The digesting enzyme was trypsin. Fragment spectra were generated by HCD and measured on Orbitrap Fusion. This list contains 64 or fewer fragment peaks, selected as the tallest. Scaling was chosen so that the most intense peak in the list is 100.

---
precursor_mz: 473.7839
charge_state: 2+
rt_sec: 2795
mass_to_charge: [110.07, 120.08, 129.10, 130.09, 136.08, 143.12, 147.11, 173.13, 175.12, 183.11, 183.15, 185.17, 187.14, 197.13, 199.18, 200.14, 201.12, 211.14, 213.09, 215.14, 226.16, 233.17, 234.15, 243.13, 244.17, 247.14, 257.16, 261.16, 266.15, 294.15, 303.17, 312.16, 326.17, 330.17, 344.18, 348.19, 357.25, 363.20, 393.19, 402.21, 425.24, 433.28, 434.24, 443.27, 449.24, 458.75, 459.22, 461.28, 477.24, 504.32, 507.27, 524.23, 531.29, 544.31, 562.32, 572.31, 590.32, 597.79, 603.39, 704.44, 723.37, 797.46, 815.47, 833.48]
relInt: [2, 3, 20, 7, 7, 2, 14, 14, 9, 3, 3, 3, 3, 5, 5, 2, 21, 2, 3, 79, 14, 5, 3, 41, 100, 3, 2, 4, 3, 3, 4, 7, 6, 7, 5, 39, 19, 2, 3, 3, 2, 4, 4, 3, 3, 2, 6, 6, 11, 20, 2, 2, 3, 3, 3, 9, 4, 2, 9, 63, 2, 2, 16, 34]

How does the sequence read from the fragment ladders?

Charge 2+ and m/z 473.7839 put the neutral mass of the precursor at 945.553 Da.

y ions, from the C-terminus, starting at water plus a proton (19.018):
y1 147.11: +128.09 = K
y2 244.17: +97.06 = P
y3 357.25: +113.08 = L/I
y4 504.32: +147.07 = F
y5 603.39: +99.07 = V
y6 704.44: +101.05 = T
y7 833.48: +129.04 = E
Last y ion to MH+: 113.08 = L/I

b series, N-terminal residue first, counted from a proton (1.007):
b2 243.13: +242.12 = a gap that fits E + L/I, or K + N (order open)
b3 344.18: +101.05 = T
b5 590.32: +246.14 = a gap that fits F + V (order open)
Going from the last b ion to the whole peptide (MH+ minus water): 338.23 = residues not identified by this step

Match = IETVFLPK, mass (calc.) = 945.554 Da. Note that the steps do not separate L from I.

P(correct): 0.99
Identified fragments: 120.08 F immonium, 129.10 y1-18, 130.09 y1-17, 147.11 y1, 173.13 TV-28 internal, 183.11 TV-18 internal, 183.15 LP-28 internal, 201.12 TV internal, 211.14 LP internal, 215.14 a2, 226.16 y2-18, 233.17 FL-28 internal, 243.13 b2, 244.17 y2, 247.14 VF internal, 261.16 FL internal, 312.16 ETV-18 internal, 326.17 b3-18, 330.17 ETV internal, 344.18 b3, 348.19 TVF internal, 357.25 y3, 425.24 b4-18, 461.28 TVFL internal, 477.24 ETVF internal, 504.32 y4, 562.32 a5, 572.31 b5-18, 590.32 b5, 603.39 y5, 704.44 y6, 815.47 y7-18, 833.48 y7